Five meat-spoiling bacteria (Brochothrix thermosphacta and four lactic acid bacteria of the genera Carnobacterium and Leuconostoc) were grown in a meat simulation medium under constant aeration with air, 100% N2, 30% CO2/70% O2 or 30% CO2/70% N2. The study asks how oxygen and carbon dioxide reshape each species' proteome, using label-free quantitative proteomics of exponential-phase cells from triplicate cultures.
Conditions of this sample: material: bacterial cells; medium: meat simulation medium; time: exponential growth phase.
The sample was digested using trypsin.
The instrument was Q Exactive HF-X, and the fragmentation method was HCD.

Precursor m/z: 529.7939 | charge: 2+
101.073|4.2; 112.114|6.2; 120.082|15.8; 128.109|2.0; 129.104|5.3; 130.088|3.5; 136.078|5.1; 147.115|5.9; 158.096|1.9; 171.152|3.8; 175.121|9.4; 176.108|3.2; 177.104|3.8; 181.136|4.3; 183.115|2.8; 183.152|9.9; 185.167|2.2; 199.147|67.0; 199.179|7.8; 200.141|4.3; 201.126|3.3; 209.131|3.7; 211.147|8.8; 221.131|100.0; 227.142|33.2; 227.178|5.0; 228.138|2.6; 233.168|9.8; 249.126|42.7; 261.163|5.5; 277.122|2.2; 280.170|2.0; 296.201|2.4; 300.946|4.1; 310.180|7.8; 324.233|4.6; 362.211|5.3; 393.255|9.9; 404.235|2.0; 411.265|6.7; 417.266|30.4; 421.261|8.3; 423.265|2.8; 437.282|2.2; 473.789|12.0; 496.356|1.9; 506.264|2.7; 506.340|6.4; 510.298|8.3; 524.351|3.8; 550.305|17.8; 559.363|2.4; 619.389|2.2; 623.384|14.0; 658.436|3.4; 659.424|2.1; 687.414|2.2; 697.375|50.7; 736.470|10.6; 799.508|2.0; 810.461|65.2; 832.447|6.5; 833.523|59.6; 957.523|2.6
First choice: TFLFEFVR
Match probability: 0.99
Mods: none; Chemical formula: C53H75N11O12; Precursor error: +12.8 ppm; Intensity explained: 45%; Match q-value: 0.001; From protein: Signal peptidase I (lepB, A0ABS7V3V7); Position in protein: 28-35; Protein's organism: Leuconostoc gelidum; Termini: one end was not made by the enzyme
Labelled peaks: 120.082 [F immonium]; 158.096 [y(1)-NH3]; 175.121 [y(1)]; 221.131 [a(2)]; 233.168 [internal FL-CO]; 249.126 [b(2)]; 261.163 [internal FL]; 277.122 [internal FE]; 362.211 [b(3)]; 404.235 [y(3)-NH3]; 421.261 [y(3)]; 550.305 [y(4)]; 697.375 [y(5)]; 810.461 [y(6)]; 957.523 [y(7)]